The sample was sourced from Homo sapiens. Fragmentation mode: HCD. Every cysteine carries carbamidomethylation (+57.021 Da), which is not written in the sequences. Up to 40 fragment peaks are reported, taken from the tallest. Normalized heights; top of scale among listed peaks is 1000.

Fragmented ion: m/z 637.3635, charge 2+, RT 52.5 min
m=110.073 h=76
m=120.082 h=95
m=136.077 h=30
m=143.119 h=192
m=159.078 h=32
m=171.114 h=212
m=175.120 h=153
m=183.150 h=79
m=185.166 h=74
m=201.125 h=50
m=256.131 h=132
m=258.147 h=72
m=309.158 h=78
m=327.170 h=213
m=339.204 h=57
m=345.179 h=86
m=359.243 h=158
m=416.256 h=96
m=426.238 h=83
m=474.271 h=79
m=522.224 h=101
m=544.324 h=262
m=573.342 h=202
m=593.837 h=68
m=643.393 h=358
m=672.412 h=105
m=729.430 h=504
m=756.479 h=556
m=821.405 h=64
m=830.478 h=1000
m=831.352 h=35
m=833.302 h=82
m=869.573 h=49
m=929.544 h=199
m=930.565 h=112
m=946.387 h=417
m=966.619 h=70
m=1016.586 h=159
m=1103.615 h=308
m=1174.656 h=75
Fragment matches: 830.478: y8 | 729.430: y7 | 1103.615: y11 | 327.170: b4-H2O | 171.114: b2 | 573.342: y5 | 929.544: y9 | 143.119: a2 | 1016.586: y10 | 359.243: y3 | 175.120: y1 | 672.412: y6 | 345.179: b4 | 426.238: b5-H2O | 474.271: y4 | 1174.656: y12 | 258.147: b3 | 201.125: int. VT | 159.078: int. AS
Call: VASSVTGVVDLAR (very high)
Modified residues: none
Elemental formula: C54H96N16O19
Calculated monoisotopic mass: 1272.7038 Da
Error: +6.8 ppm
Backbone bonds with an ion: 11 of 12
Protein: Perilipin-5 (PLIN5, Q00G26)
Species: Homo sapiens
Measured neutral mass: 1272.712 Da